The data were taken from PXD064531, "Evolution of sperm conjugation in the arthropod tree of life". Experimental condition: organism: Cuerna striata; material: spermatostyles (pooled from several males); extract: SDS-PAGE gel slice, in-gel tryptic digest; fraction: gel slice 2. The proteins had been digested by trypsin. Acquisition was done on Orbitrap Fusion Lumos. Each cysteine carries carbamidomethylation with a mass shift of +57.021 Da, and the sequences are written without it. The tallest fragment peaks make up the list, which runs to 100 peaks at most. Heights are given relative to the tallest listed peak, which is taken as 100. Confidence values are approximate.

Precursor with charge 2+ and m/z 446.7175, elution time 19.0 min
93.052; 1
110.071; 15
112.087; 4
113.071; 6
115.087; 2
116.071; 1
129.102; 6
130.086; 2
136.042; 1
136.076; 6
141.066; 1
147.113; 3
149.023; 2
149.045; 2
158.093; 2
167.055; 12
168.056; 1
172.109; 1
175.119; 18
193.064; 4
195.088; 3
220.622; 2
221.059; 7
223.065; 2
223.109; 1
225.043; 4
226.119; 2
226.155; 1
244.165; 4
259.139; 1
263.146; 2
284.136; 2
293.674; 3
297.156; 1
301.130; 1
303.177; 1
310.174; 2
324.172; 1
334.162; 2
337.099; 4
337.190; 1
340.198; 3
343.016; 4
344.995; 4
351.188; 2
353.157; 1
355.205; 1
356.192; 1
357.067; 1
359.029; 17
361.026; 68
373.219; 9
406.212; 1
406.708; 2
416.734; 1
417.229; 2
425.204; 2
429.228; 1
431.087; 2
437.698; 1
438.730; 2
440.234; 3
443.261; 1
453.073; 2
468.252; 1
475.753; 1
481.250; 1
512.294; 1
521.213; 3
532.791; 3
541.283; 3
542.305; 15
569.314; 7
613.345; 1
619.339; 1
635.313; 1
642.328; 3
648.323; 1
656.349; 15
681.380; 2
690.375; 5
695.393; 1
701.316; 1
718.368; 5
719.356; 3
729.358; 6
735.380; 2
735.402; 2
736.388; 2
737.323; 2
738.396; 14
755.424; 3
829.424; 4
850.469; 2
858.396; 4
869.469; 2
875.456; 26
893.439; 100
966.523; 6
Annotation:
110.071	H immonium
112.087	R-NH3 immonium
136.076	Y immonium
158.093	y1-NH3
175.119	y1
220.622	y4 2+
223.109	a2
303.177	y3
440.234	y4
541.283	y5
642.328	y6
729.358	y7
Peptide: YSTTHGAR 0.90
Elemental formula: C37H57N13O13 | Precursor mass error: +0.6 ppm | Intensity explained: 13% | Cleavages seen: 6 of 7 | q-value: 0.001 | Protein: Amine oxidase domain-containing protein (g.28406, A0A1B6GBZ3) | Peptide ends: one end was not made by the enzyme